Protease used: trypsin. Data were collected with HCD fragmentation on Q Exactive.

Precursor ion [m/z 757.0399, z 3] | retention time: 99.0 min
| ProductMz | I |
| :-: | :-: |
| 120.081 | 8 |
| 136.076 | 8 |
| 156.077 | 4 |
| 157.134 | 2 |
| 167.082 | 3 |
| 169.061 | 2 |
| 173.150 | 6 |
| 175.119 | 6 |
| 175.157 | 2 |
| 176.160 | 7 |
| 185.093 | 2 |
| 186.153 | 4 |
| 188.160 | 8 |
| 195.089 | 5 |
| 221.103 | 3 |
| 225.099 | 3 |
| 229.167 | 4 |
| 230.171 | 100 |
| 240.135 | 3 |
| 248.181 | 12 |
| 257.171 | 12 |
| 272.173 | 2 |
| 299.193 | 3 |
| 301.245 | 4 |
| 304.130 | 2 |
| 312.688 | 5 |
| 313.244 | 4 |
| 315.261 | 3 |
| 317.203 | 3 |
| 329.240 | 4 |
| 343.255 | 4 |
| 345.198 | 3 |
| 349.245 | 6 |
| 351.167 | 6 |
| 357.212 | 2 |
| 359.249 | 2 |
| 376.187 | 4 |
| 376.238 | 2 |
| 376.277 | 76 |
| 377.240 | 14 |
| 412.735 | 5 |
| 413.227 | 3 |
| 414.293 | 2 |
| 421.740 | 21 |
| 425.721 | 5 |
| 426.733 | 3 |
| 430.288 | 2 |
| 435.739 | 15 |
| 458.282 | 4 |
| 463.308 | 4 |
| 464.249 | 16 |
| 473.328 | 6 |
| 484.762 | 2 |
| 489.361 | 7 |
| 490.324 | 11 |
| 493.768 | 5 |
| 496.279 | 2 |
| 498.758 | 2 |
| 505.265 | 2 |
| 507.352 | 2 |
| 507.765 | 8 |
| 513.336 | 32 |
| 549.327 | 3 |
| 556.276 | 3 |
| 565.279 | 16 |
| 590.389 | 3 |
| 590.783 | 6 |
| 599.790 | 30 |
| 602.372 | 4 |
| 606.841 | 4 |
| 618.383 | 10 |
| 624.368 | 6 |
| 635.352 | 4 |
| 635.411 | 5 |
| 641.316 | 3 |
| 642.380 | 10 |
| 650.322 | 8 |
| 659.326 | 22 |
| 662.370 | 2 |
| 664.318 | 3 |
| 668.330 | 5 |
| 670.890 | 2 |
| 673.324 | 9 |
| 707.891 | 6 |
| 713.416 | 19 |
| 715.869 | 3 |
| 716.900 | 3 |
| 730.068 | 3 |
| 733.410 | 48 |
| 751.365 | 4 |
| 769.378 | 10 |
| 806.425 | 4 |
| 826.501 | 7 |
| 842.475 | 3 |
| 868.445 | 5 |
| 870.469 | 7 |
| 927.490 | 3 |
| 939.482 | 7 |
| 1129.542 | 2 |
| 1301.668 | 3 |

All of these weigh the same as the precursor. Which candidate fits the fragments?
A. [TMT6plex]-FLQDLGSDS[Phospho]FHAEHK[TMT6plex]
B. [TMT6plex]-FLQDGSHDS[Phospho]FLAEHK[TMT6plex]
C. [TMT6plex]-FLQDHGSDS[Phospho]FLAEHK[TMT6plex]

Option C.

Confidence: 0.95
Fragment matches:
230.171: cleaved tag
376.277: y1
733.410: b4
513.336: y2
599.790: b9-H3PO4 2+
713.416: y4
464.249: b6 2+
565.279: b8 2+
435.739: b5 2+
377.240: b1
257.171: y2 2+
490.324: b2
618.383: b3
642.380: y3
673.324: b10-H3PO4 2+
507.765: b7 2+
120.081: Imm-F
826.501: y5
870.469: b5
624.368: y3-H2O
349.245: a1
312.688: y3-H2O 2+
195.089: int(HG)
751.365: prec-NH3 3+
842.475: a5
927.490: b6
1301.668: y10-H3PO4
556.276: b8-H2O 2+
590.389: a3
426.733: b5-H2O 2+
357.212: y4 2+
498.758: b7-H2O 2+
359.249: y1-NH3
1129.542: b8